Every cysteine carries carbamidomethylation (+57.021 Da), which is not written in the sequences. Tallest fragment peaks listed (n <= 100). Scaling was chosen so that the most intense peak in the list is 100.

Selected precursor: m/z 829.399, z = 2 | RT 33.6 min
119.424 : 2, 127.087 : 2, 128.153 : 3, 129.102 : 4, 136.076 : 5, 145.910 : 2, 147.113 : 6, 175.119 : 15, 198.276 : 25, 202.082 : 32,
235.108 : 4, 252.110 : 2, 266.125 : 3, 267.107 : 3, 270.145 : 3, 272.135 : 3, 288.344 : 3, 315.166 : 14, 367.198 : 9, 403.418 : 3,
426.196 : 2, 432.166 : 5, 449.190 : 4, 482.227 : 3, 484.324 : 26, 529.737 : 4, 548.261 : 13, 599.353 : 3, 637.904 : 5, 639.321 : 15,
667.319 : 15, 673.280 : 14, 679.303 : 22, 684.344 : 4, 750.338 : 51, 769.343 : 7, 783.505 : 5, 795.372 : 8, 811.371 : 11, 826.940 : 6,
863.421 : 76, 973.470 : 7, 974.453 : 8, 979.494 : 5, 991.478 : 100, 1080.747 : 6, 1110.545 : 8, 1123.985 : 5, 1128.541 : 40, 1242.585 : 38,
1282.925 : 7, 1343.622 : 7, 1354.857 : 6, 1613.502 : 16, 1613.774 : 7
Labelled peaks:
y1 +R 175.119
y3 +CN 449.190
y4 +V 548.261
y5 +M 679.303
y6 +A 750.338
y7 +L 863.421
y8 +Q 991.478
y9 +H 1128.541
y10 +N 1242.585
y11 +T 1343.622
b2 +SN 202.082
b3 +L 315.166
b6 +TNH 667.319
b7 +Q 795.372
b9 +LA 979.494
b10 +M 1110.545
y2-NH3 272.135
y3-NH3 432.166
y8-NH3 974.453
a6 639.321
int. NH 252.110
int. HQ 266.125
Best match: SNLTNHQLAMVCNR [secure, 99%]
Chemical formula: C66H112N24O22S2 | Calculated monoisotopic mass: 1656.7824 Da | Bond coverage: 11 of 13 | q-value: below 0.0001 | Protein: Calcium-transporting ATPase (SMA1, Q27779) | Position in protein: 465-478 | Observed mass: 1656.783 Da | Residues the ladder does not order: S1-N2, C12-N13

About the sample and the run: Organism of origin: Schistosoma mansoni. Sample details: material: esophageal fragment; time: adult, 45 days after mouse infection. Proteins were subjected to digestion with trypsin.